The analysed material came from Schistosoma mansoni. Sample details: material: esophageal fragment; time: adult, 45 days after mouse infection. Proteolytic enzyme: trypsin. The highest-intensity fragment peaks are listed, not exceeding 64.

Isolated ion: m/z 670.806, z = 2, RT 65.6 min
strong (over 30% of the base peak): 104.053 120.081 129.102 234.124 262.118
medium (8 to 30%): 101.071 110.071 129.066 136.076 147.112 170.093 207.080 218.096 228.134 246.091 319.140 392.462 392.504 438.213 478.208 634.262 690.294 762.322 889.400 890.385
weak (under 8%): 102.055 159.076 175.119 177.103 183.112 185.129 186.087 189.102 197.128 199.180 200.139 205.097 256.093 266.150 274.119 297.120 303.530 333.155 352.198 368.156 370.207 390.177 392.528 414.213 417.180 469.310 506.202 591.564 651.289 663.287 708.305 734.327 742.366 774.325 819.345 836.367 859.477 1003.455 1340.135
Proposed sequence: [Carbamidomethyl]-GFGFGQGAGALNMG
Confidence: 30%
Lower-ranked matches: -
Fragment assignments: 207.080 = y2 +MG; 262.118 = b2 +[Carbamidomethyl]-GF; 319.140 = b3 +G; 651.289 = b6 +FGQ; 708.305 = b7 +G; 836.367 = b9 +AG; 417.180 = y4-NH3; 634.262 = b6-NH3; 690.294 = b7-H2O; 762.322 = b8-NH3; 819.345 = b9-NH3; 889.400 = b10-H2O; 890.385 = b10-NH3; 1003.455 = b11-NH3; 234.124 = a2; 129.066 = int GA; 177.103 = int FG-CO; 185.129 = int AL; 186.087 = int GQ; 200.139 = int LN-CO; 205.097 = int FG; 218.096 = int NM-CO; 228.134 = int LN; 246.091 = int NM; 333.155 = int FGQ; 390.177 = int GFGQ; 101.071 = immonium Q; 104.053 = immonium M; 120.081 = immonium F